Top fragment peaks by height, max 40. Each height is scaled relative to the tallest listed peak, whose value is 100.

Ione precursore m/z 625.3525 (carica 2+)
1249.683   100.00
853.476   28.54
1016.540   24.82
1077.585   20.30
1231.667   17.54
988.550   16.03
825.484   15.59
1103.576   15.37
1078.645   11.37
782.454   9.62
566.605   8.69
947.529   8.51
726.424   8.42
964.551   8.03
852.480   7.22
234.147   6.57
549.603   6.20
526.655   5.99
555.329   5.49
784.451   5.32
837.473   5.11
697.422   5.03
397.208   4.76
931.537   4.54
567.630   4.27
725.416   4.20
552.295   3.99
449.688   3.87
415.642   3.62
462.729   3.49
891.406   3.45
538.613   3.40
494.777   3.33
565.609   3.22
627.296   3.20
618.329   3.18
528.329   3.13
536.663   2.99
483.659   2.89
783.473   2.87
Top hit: (cam)-DIIRAVGAYSK [55%]; else D(cam)IIRAVGAYSK [15%]; else something else [30%]
Fragment assignments (best match):
* 234.147 = y2
* 397.208 = y3
* 552.295 = b10(2+)
* 555.329 = b4
* 725.416 = b6
* 782.454 = b7
* 853.476 = b8
* 947.529 = y9-NH3
* 964.551 = y9
* 988.550 = a9
* 1016.540 = b9
* 1103.576 = b10
* 1249.683 = precursor

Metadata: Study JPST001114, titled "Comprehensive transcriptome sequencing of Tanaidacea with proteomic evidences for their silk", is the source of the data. Sample: Zeuxo ezoensis. Conditions of this sample: run type: blank. Digestion of the proteins employed trypsin. What were the spectra measured on? timsTOF Pro.